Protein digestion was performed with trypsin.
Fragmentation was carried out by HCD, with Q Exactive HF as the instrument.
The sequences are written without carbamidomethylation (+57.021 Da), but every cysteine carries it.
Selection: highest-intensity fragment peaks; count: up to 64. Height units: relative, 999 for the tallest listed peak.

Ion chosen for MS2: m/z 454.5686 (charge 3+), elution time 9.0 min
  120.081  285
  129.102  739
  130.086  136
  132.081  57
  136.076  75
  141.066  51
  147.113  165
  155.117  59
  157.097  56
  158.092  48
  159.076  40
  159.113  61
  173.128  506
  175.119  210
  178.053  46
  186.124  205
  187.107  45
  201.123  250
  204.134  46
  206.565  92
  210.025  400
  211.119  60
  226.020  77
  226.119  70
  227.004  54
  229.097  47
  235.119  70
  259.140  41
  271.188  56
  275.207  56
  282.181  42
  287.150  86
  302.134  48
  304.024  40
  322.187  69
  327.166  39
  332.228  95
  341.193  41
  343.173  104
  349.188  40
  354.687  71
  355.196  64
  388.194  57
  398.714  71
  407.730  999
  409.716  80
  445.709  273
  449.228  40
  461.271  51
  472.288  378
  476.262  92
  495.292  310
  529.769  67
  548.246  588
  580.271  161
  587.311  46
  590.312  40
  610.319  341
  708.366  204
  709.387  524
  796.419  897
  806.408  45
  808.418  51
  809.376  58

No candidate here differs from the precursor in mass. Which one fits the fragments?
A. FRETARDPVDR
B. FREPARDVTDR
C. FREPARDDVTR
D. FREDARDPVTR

D - FREDARDPVTR.

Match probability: 99%
Fragment matches: 120.081 = F immonium; 158.092 = y1-NH3; 175.119 = y1; 259.140 = y2-NH3; 287.150 = b2-NH3; 343.173 = int. DAR; 388.194 = b6^2; 407.730 = y7^2; 445.709 = b7^2; 472.288 = y4; 529.769 = y9^2; 548.246 = b4; 587.311 = y5